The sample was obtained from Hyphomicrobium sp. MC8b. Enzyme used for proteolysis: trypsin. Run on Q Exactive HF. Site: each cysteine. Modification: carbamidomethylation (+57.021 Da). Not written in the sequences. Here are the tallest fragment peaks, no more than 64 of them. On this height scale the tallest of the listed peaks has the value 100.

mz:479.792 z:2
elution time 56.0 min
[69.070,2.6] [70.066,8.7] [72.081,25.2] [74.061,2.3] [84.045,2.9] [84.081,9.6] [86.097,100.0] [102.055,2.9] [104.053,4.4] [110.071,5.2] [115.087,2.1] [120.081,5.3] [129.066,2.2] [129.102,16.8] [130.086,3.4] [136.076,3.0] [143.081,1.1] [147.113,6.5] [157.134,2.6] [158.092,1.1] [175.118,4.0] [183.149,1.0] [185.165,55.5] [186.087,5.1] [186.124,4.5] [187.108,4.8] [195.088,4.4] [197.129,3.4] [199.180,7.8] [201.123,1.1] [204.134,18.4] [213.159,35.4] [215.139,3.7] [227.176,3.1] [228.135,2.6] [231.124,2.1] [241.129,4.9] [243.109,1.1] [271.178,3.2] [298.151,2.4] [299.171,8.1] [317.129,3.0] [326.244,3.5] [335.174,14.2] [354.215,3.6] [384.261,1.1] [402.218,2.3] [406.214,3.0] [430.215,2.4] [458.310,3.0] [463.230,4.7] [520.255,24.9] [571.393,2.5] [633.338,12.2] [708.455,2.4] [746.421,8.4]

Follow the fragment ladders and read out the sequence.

The neutral mass of the precursor (m/z 479.792, 2+) is 957.569 Da.

Here is the y series, read from the C-terminus and starting from water plus a proton (19.018):
y1 147.113: +128.095 = K
y2 204.134: +57.021 = G
y3 335.174: +131.040 = M
y4 406.214: +71.040 = A
y5 463.230: +57.016 = G
y6 520.255: +57.025 = G
y7 633.338: +113.083 = L/I
y8 746.421: +113.083 = L/I
Delta mass, final y ion to intact peptide (MH+): 212.16 = a gap that fits L/I + V (order open)

Reading the b ions from the N-terminus, with a proton (1.007) as the start:
b2 213.159: +212.152 = a gap that fits L/I + V (order open)
b3 326.244: +113.085 = L/I

These steps get as far as <212.152>LLGGAMGK, leaving the gaps open. L is written for L/I.

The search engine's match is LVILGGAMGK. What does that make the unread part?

LV weighs 212.152, for the gap of 212.152.
Whole peptide: calculated 957.568 Da, measured 957.569.

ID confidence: 99%
Peak labels:
m/z 147.113: y1
m/z 204.134: y2
m/z 335.174: y3
m/z 406.214: y4
m/z 463.230: y5
m/z 520.255: y6
m/z 633.338: y7
m/z 746.421: y8
m/z 213.159: b2
m/z 326.244: b3
m/z 129.102: y1-H2O
m/z 130.086: y1-NH3
m/z 186.124: y2-H2O
m/z 187.108: y2-NH3
m/z 185.165: a2
m/z 129.066: internal GA
m/z 186.087: internal GGA
m/z 199.180: internal IL-CO
m/z 227.176: internal IL
m/z 228.135: internal LGG
m/z 299.171: internal LGGA
m/z 317.129: internal GGAM
m/z 72.081: immonium V
m/z 84.081: immonium K-NH3
m/z 86.097: immonium L/I
m/z 104.053: immonium M